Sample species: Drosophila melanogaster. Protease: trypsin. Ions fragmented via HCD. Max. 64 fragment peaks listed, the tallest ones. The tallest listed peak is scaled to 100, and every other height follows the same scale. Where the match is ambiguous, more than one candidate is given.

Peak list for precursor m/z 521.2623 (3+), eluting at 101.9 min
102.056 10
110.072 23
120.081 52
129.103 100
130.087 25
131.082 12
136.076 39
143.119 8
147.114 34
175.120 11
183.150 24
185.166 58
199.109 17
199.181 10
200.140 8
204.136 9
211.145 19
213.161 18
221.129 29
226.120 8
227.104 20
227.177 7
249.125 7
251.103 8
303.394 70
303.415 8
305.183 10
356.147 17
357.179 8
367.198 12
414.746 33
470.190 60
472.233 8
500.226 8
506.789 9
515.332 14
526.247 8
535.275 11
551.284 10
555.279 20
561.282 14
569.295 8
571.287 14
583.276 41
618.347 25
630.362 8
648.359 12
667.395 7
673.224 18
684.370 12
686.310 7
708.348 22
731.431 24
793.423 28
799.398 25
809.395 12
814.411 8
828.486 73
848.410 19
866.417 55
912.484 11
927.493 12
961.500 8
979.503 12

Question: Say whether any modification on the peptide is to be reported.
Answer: No, there is none to report.

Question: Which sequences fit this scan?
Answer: PEENILGTFGHGYK (99%)

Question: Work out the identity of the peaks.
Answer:
mz,ion
147.114,y1
367.198,y3
561.282,y5
708.348,y6
809.395,y7
866.417,y8
979.503,y9
227.104,b2
356.147,b3
470.190,b4
583.276,b5
129.103,y1-H2O
130.087,y1-NH3
848.410,y8-H2O
961.500,y9-H2O
199.109,a2
555.279,a5
357.179,internal ENI
102.056,immonium E
110.072,immonium H
120.081,immonium F
136.076,immonium Y

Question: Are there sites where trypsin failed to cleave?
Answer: Missed sites: 0.